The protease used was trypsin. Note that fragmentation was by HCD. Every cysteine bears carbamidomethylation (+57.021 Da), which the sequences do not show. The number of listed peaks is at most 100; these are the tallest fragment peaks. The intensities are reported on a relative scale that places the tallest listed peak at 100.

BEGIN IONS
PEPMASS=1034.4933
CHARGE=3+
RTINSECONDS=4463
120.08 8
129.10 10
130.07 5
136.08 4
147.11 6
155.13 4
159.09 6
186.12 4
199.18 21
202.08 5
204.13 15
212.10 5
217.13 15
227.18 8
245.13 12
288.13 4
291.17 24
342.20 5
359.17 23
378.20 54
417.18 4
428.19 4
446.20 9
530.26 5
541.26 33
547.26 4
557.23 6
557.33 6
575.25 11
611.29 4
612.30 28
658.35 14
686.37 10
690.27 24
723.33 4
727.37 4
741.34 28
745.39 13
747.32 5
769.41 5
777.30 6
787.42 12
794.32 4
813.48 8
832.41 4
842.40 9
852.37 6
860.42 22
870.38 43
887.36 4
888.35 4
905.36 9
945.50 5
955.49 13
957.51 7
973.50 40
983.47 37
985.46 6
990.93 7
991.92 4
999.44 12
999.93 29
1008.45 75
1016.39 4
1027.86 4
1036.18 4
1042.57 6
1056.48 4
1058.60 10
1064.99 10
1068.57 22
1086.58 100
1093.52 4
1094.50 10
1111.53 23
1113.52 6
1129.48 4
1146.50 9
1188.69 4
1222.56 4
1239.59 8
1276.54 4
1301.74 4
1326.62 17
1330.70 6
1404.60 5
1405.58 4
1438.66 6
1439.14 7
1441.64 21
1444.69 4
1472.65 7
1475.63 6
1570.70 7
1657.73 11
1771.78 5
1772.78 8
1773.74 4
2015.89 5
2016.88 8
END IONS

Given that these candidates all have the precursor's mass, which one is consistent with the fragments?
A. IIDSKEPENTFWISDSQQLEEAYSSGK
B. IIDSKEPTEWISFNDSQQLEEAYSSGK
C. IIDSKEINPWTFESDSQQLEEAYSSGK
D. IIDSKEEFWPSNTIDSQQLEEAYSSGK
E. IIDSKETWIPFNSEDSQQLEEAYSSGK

Answer E: IIDSKETWIPFNSEDSQQLEEAYSSGK.

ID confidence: near certain
Assigned peaks:
120.08 → immonium F
129.10 → y(1)-H2O
136.08 → immonium Y
147.11 → y(1)
159.09 → immonium W
186.12 → y(2)-H2O
199.18 → a(2)
202.08 → internal NS
204.13 → y(2)
217.13 → internal PF-CO
227.18 → b(2)
245.13 → internal PF
288.13 → internal TW
291.17 → y(3)
342.20 → b(3)
359.17 → internal PFN
378.20 → y(4)
417.18 → internal ETW
446.20 → internal PFNS
530.26 → internal ETWI
541.26 → y(5)
547.26 → y(10)-H2O++
557.33 → b(5)
575.25 → internal PFNSE
611.29 → y(11)-H2O++
612.30 → y(6)
686.37 → b(6)
690.27 → internal PFNSED
723.33 → y(7)-H2O
741.34 → y(7)
769.41 → b(7)-H2O
787.42 → b(7)
852.37 → y(8)-H2O
870.38 → y(8)
945.50 → a(8)
955.49 → b(8)-H2O
973.50 → b(8)
983.47 → y(9)
999.44 → y(18)-H2O++
999.93 → y(18)-NH3++
1008.45 → y(18)++
1056.48 → y(19)-NH3++
1058.60 → a(9)
1064.99 → y(19)++
1068.57 → b(9)-H2O
1086.58 → b(9)
1093.52 → y(10)-H2O
1094.50 → y(10)-NH3
1111.53 → y(10)
1222.56 → y(11)-NH3
1239.59 → y(11)
1326.62 → y(12)
1330.70 → b(11)
1441.64 → y(13)
1570.70 → y(14)
1657.73 → y(15)
2015.89 → y(18)
2016.88 → y(18) isotope